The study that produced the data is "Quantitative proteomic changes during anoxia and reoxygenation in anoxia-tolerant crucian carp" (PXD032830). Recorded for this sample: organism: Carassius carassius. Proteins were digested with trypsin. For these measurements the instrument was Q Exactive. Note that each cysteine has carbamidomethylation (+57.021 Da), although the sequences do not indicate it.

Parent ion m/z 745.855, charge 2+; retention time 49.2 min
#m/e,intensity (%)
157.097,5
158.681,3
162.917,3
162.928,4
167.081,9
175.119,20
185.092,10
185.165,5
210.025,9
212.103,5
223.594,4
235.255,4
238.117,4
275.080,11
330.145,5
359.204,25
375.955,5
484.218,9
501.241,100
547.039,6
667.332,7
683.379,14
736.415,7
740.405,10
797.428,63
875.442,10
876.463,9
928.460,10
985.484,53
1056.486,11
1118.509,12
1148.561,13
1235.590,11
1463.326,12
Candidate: SAPSYGMGGPGGLPSR
Posterior probability: 0.98
Formula: C63H99N19O21S
Share of listed intensity explained: 52%
Bonds covered: 9 of 15
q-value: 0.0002
Precursor neutral mass: 1489.695 Da
Ion assignments: 157.097 int. PS-CO | 167.081 int. PS-H2O | 175.119 y1 | 185.092 int. PS | 212.103 int. GGP | 238.117 b3-H2O | 359.204 y3 | 683.379 y7 | 740.405 y8 | 797.428 y9 | 928.460 y10 | 985.484 y11 | 1148.561 y12 | 1235.590 y13